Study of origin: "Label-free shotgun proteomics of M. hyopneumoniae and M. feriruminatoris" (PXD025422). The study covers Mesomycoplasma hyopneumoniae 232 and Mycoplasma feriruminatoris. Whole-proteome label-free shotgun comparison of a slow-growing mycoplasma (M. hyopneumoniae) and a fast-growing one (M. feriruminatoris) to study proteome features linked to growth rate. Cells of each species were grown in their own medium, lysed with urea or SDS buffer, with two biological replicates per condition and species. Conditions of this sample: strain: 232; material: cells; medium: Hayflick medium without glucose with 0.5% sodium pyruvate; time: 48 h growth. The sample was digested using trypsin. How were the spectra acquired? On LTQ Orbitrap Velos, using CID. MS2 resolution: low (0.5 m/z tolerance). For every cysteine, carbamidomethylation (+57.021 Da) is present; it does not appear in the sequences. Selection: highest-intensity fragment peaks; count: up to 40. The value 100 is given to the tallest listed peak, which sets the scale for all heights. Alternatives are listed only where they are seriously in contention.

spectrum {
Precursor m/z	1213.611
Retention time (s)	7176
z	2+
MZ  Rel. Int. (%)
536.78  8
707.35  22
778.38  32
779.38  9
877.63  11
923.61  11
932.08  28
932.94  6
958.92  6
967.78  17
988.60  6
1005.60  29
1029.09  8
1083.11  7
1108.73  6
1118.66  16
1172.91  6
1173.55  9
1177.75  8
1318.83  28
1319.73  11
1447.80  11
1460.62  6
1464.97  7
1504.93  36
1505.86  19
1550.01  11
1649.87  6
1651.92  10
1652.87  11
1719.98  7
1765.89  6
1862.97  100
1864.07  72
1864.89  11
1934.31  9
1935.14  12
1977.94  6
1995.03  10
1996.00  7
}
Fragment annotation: 1862.97 (y18), 1504.93 (y15), 778.38 (y8), 1005.60 (y10), 932.08 (y18++), 1318.83 (y13), 707.35 (y7), 1505.86 (y15 isotope), 967.78 (y19++), 1118.66 (y11), 1935.14 (y19 isotope), 1550.01 (b14), 1447.80 (y14), 1652.87 (y16 isotope), 877.63 (y9), 1319.73 (y13 isotope), 1995.03 (b19), 1651.92 (y16), 779.38 (y8 isotope), 1934.31 (y19), 1996.00 (b19 isotope), 1719.98 (b16), 988.60 (y10-NH3), 1108.73 (b10), 1977.94 (b19-NH3), 1172.91 (y12-NH3), 1765.89 (y17)
Top candidate: MLTFAPNFGEEALQVASGMALTK (confident)
PTMs: none
Molecular formula: C108H172N26O33S2
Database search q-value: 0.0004
Observed mass: 2425.207 Da
Order not shown by the fragments: M1-F4, E11-A12, S17-M19, A20-K23